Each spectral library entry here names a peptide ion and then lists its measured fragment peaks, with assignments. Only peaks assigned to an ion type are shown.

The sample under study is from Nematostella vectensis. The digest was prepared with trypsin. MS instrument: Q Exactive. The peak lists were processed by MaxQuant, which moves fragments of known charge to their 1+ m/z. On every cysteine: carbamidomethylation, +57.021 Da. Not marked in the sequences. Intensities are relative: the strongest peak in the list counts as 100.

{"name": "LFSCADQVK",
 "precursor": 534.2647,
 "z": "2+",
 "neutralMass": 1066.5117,
 "ms2": [[120.0810,100,"immonium F"],[86.0970,99,"immonium L/I"],[233.1648,70,"a2"],[129.1024,64,"y1-H2O"],[807.3630,62,"y7"],[147.1128,47,"y1"],[84.0814,45,"immonium K-NH3"],[130.0864,30,"y1-NH3"],[261.1601,18,"b2"],[720.3344,13,"y6"],[560.3024,8,"y5"],[84.0450,7,"immonium Q-NH3"],[489.2643,7,"y4"],[246.1812,6,"y2"],[954.4299,6,"y8"],[248.0702,5,"int(SC)"],[360.6701,5,"y6^2"],[101.0715,5,"immonium Q"]]}
Estimated confidence: firm, 99%

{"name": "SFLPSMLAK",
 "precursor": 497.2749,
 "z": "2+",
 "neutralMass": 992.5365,
 "ms2": [[207.1126,100,"a2"],[646.3585,79,"y6"],[86.0969,63,"immonium L/I"],[235.1076,61,"b2"],[120.0809,45,"immonium F"],[70.0658,25,"immonium P"],[129.1023,16,"y1-H2O"],[759.4427,14,"y7"],[316.1324,12,"int(PSM)"],[104.0532,11,"immonium M"],[147.1127,10,"y1"],[429.2162,9,"int(LPSM)"],[84.0813,8,"immonium K-NH3"],[298.1229,6,"int(PSM-H2O)"],[549.3069,6,"y5"],[500.2544,6,"int(PSMLA)"],[331.2338,5,"y3"],[130.0864,5,"y1-NH3"],[185.0919,4,"int(PS)"],[211.1443,4,"int(LP)"],[183.1484,4,"int(LP-CO)"],[218.1501,4,"y2"],[462.2714,4,"y4"],[380.2267,3,"y7^2"],[167.0819,2,"int(PS-H2O)"],[628.3451,2,"y6-H2O"],[201.1235,2,"y2-NH3"]]}
Estimated confidence: firm, 99%

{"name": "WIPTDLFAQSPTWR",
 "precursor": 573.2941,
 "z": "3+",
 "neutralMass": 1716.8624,
 "ms2": [[272.1756,100,"a2"],[646.3272,93,"y5"],[559.2980,70,"y4"],[774.3873,60,"y6"],[845.4299,50,"y7"],[726.3769,39,"b6"],[992.4874,34,"y8"],[175.1189,33,"y1"],[159.0917,20,"immonium W"],[300.1704,15,"b2"]]}
Estimated confidence: firm, 99%

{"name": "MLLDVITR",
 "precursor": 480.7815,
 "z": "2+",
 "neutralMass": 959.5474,
 "ms2": [[716.4293,100,"y6"],[217.1368,74,"a2"],[603.3458,46,"y5"],[245.1317,30,"b2"],[488.3192,25,"y4"],[829.5146,19,"y7"],[175.1189,11,"y1"],[389.2506,8,"y3"],[199.1807,7,"int(LL-CO)"],[201.1222,6,"int(LD-CO)"],[187.1441,6,"int(IT-CO)"],[229.1174,4,"int(LD)"],[358.2164,4,"b3"],[215.1386,3,"int(IT)"],[227.1753,3,"int(LL)"],[473.2425,2,"b4"],[328.1864,2,"int(LDV)"],[157.1088,2,"y1-H2O"]]}
Estimated confidence: firm, 99%

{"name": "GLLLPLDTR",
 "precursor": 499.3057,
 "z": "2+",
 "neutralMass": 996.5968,
 "ms2": [[86.0970,100,"immonium L/I"],[601.3308,69,"y5"],[284.1969,38,"b3"],[276.1667,27,"y2"],[171.1130,18,"b2"],[143.1180,14,"a2"],[70.0659,13,"immonium P"],[714.4150,11,"y6"],[175.1192,8,"y1"],[199.1800,6,"int(LL-CO)"],[227.1750,3,"int(LL)"],[827.4990,3,"y7"],[74.0610,2,"immonium T"],[369.2845,1,"a4"],[357.7104,1,"y6^2"],[397.2814,1,"b4"]]}
Estimated confidence: good, 95%

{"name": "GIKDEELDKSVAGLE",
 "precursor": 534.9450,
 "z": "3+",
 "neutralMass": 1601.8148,
 "ms2": [[148.0603,100,"y1"],[130.0499,42,"y1-H2O"],[143.1178,29,"a2"],[900.4305,12,"b8"],[672.3218,12,"b6"],[171.1127,11,"b2"],[785.3983,9,"b7"],[228.1343,8,"int(VAG)"],[543.2765,8,"b5"],[261.1442,7,"y2"],[558.2869,7,"b10^2"],[1172.5687,7,"y11-NH3"],[671.8453,6,"b13^2"],[1285.6520,6,"b12"],[1324.6700,5,"b13-H2O"],[1097.5447,5,"b10-H2O"],[1196.6097,5,"b11-H2O"],[141.1025,4,"b3-H2O^2"],[1214.6190,4,"b11"],[1028.5171,4,"b9"],[374.1204,3,"int(DEE)"],[199.1075,3,"b4-NH3^2"]]}
Estimated confidence: firm, 99%